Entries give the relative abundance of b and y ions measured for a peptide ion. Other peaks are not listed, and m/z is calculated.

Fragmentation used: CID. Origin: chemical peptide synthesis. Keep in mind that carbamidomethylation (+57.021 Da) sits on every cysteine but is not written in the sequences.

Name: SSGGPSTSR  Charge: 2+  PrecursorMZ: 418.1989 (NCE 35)
661.326 [999] = y7 / 547.283 [682] = y5 / 175.119 [560] = y1 / 289.114 [366] = b4 / 374.683 [317] = y8++
386.167 [268] = b5 / 604.305 [219] = y6 / 274.145 [171] = y5++ / 262.151 [146] = y2 / 302.656 [122] = y6++
363.199 [122] = y3 / 473.199 [73] = b6 / 225.619 [49] = y4++ / 232.093 [49] = b3 / 450.231 [49] = y4
574.247 [49] = b7

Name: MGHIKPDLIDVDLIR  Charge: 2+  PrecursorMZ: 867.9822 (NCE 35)
1168.657 [999] = y10 / 1296.752 [310] = y11 / 326.128 [210] = b3 / 439.212 [210] = b4 / 773.951 [190] = y13++
615.382 [160] = y5 / 956.578 [110] = y8 / 1120.582 [110] = b10 / 401.287 [80] = y3 / 567.307 [70] = b5
1409.836 [70] = y12 / 779.387 [60] = b7 / 1334.677 [60] = b12 / 730.409 [50] = y6 / 648.880 [30] = y11++
802.462 [30] = y14++ / 843.493 [30] = y7 / 1005.555 [30] = b9 / 1071.604 [30] = y9 / 516.314 [20] = y4
705.422 [20] = y12++ / 780.926 [20] = b14++ / 1560.845 [20] = b14 / 667.842 [10] = b12++ / 892.471 [10] = b8
1219.650 [10] = b11

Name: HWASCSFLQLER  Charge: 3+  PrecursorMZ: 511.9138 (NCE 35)
495.219 [999] = b8++ / 545.304 [629] = y4 / 658.388 [470] = y5 / 615.790 [410] = b10++ / 417.246 [370] = y3
438.677 [280] = b7++ / 876.346 [250] = b7 / 304.162 [230] = y2 / 559.248 [210] = b9++ / 680.311 [210] = b11++
729.277 [200] = b6 / 329.698 [150] = y5++ / 403.232 [140] = y6++ / 446.748 [80] = y7++ / 805.457 [70] = y6
175.119 [60] = y1 / 273.156 [50] = y4++ / 365.142 [50] = b6++ / 395.183 [50] = b3 / 482.215 [50] = b4
526.763 [50] = y8++ / 892.489 [40] = y7 / 642.245 [30] = b5 / 989.430 [30] = b8 / 321.626 [20] = b5++
324.146 [10] = b2

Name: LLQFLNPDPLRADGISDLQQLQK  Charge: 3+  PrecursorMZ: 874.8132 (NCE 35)
947.505 [999] = y17++ / 1004.527 [629] = y18++ / 1134.603 [340] = y20++ / 1061.069 [250] = y19++ / 841.465 [240] = y15++
959.516 [180] = y8 / 832.462 [150] = b15++ / 729.429 [130] = b6 / 1198.632 [110] = y21++ / 615.386 [90] = b5
1238.663 [80] = b22++ / 898.979 [60] = y16++ / 1129.621 [60] = y10 / 502.302 [50] = b4 / 757.457 [50] = y6
792.939 [50] = y14++ / 644.373 [40] = y5 / 747.409 [40] = b13++ / 1054.063 [40] = b19++ / 1174.634 [40] = b21++
355.234 [30] = b3 / 516.314 [30] = y4 / 933.491 [30] = b17++ / 990.033 [30] = b18++ / 654.377 [20] = b11++
736.397 [20] = y13++ / 775.920 [20] = b14++ / 941.509 [20] = b8 / 1118.092 [20] = b20++ / 1315.685 [20] = y12
388.255 [10] = y3 / 826.482 [10] = b7